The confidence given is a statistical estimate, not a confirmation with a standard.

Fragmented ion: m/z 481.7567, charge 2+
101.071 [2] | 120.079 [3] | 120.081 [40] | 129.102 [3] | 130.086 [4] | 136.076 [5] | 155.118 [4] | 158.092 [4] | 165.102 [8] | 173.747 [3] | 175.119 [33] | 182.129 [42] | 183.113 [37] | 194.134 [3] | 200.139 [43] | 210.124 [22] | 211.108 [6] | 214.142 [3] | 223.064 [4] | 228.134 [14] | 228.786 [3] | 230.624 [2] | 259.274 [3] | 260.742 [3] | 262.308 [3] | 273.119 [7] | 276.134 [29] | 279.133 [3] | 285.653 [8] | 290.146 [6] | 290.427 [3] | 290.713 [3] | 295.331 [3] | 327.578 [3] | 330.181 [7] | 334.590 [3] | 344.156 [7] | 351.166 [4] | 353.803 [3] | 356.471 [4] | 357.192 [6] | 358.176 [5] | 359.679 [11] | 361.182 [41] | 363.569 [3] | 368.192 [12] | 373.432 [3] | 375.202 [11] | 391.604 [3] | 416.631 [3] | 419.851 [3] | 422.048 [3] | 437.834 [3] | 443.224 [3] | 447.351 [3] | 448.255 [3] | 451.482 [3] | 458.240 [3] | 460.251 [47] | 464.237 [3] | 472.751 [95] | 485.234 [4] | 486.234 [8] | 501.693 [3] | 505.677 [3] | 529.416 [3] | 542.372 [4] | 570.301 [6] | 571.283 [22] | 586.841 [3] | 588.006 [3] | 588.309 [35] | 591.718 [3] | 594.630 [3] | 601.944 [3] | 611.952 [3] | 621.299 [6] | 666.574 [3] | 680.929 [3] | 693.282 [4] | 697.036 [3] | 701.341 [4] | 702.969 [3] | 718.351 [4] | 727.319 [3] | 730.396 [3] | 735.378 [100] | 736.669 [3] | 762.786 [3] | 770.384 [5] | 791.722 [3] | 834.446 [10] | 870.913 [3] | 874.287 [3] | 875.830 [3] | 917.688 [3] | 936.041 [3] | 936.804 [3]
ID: QVFQVADR, near certain
Formula: C42H67N13O13 | Monoisotopic mass: 961.4981 Da | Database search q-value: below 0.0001 | Neutral mass: 961.499 Da | Order not fixed by the main ion series: none
What each peak is: {"a1": 101.071, "Imm-F": 120.081, "y1-NH3": 158.092, "y1": 175.119, "a2": 200.139, "b2-H2O": 210.124, "b2-NH3": 211.108, "b2": 228.134, "y2-NH3": 273.119, "FQ internal": 276.134, "y5-H2O^2": 285.653, "y2": 290.146, "y3-NH3": 344.156, "b3-H2O": 357.192, "b3-NH3": 358.176, "y6-NH3^2": 359.679, "y3": 361.182, "y6^2": 368.192, "b3": 375.202, "y4-NH3": 443.224, "y4": 460.251, "parent-H2O^2": 472.751, "b4-NH3": 486.234, "y5-H2O": 570.301, "y5-NH3": 571.283, "y5": 588.309, "y6-NH3": 718.351, "y6": 735.378, "b7-H2O": 770.384, "y7": 834.446}

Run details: Sample from Chlamydomonas reinhardtii. Digestion was done with trypsin. Spectra from Orbitrap Fusion.